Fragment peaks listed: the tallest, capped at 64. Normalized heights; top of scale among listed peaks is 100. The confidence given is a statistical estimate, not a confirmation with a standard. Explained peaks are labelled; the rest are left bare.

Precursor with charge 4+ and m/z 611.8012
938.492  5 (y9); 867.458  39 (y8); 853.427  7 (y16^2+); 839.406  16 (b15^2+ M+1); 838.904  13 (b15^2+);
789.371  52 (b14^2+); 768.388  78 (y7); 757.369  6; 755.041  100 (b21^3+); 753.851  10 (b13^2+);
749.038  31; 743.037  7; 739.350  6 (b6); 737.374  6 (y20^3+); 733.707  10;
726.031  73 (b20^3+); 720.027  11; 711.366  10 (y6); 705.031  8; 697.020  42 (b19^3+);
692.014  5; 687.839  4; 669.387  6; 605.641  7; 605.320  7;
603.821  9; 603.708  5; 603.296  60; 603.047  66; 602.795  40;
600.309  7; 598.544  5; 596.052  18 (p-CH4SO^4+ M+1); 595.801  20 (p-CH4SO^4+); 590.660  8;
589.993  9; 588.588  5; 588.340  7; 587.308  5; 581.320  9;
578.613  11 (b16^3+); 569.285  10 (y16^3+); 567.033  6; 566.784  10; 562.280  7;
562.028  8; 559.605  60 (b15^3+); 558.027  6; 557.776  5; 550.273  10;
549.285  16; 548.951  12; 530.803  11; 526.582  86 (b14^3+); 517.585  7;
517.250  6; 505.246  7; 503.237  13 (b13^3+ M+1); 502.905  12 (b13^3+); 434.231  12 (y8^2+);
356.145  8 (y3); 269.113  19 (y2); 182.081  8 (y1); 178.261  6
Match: SM(ox)TM(ox)KKHSRGVC(cam)AAVGKQVSSY
How sure: 0.90
Modified residues: oxidation on M2, oxidation on M4 and carbamidomethylation on C12
Elemental formula: C100H170N32O33S3
Theoretical neutral mass: 2443.1770 Da
Share of listed intensity explained: 62%
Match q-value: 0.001
From protein: Ribosomal eL28/Mak16 domain-containing protein (CHLRE_11g467578v5, A0A2K3D7C4)
Residues: 78-99
Measured neutral mass: 2443.176 Da
Order not shown by the fragments: S1-M2, T3-K6, H7-A13, K17-V19

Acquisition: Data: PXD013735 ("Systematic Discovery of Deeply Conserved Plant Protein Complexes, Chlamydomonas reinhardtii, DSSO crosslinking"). The specimen is from Chlamydomonas reinhardtii. Sample conditions: run type: fraction series; strain: UTEX 90; material: whole-cell native extract; treatment: DSSO crosslinking (0.5 mM, 1 hour); extract: size exclusion chromatography fraction of native extract; fraction: SEC fraction 6. Enzyme: chymotrypsin. The mass spectrometer used was Orbitrap Fusion Lumos, with CID as the fragmentation method.